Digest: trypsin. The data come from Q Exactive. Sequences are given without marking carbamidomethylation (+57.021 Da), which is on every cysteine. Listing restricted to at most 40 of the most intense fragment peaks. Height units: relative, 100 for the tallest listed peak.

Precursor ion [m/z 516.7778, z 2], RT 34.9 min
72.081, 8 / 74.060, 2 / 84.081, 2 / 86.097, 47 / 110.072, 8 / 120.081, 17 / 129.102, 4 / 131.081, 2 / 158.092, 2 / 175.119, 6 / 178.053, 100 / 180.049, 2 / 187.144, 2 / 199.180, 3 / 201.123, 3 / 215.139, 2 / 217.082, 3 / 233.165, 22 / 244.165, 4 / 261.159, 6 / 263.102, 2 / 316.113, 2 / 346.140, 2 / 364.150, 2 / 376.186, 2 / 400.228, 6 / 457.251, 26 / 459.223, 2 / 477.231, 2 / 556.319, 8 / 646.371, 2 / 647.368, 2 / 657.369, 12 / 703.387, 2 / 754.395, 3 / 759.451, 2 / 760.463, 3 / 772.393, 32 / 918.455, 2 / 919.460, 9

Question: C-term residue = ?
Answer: Arginine, symbol R.

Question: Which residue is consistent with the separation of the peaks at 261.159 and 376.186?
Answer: Difference 115.027, in line with aspartate (D) (residue mass 115.027).

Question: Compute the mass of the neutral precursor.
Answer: Subtract 1.00728 from the m/z and multiply the result by 2: 1031.541 Da.

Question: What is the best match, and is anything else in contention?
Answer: IFDTVGPAGR (secure)

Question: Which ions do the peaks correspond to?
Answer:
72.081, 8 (imm V) / 74.060, 2 (imm T) / 84.081, 2 (?) / 86.097, 47 (imm L/I) / 110.072, 8 (?) / 120.081, 17 (imm F) / 129.102, 4 (?) / 131.081, 2 (?) / 158.092, 2 (y1-NH3) / 175.119, 6 (y1) / 178.053, 100 (?) / 180.049, 2 (?) / 187.144, 2 (?) / 199.180, 3 (?) / 201.123, 3 (int TV) / 215.139, 2 (?) / 217.082, 3 (int DT) / 233.165, 22 (a2) / 244.165, 4 (?) / 261.159, 6 (b2) / 263.102, 2 (int FD) / 316.113, 2 (?) / 346.140, 2 (int FDT-H2O) / 364.150, 2 (int FDT) / 376.186, 2 (b3) / 400.228, 6 (y4) / 457.251, 26 (y5) / 459.223, 2 (b4-H2O) / 477.231, 2 (b4) / 556.319, 8 (y6) / 646.371, 2 (?) / 647.368, 2 (?) / 657.369, 12 (y7) / 703.387, 2 (?) / 754.395, 3 (?) / 759.451, 2 (?) / 760.463, 3 (?) / 772.393, 32 (y8) / 918.455, 2 (?) / 919.460, 9 (y9)

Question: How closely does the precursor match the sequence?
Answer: Theoretical m/z = 516.7773, thus error = +1.0 ppm.

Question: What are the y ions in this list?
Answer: y1, y4, y5, y6, y7, y8 and y9.

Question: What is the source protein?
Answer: TNT domain-containing protein (RAM_04180, A0A9R0U693), residues 161 to 170.

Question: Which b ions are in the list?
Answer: b2, b3 and b4.